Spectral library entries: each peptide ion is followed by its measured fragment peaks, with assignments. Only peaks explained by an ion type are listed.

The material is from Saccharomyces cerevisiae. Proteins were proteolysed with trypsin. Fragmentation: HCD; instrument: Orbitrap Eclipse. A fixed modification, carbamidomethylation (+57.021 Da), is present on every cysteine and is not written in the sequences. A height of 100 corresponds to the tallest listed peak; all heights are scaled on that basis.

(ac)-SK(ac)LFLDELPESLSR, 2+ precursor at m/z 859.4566
[175.119, 4] <y1>
[256.203, 3] <int. K(ac)L-CO>
[261.160, 4] <int. LF>
[262.152, 8] <y2>
[272.161, 5] <a2>
[282.146, 100] <b2-H2O>
[284.198, 4] <int. K(ac)L>
[300.156, 31] <b2>
[395.230, 4] <b3-H2O>
[413.240, 64] <b3>
[462.268, 9] <y4>
[560.309, 25] <b4>
[655.380, 5] <b5-H2O>
[671.340, 3] <y6-NH3>
[673.394, 6] <b5>
[688.364, 72] <y6>
[801.448, 24] <y7>
[912.482, 3] <y8-H2O>
[930.491, 22] <y8>
[1045.518, 45] <y9>
[1158.602, 42] <y10>
[1305.671, 47] <y11>
[1418.758, 10] <y12>
[1419.758, 11] <y12 13C>
Confidence: high, 99%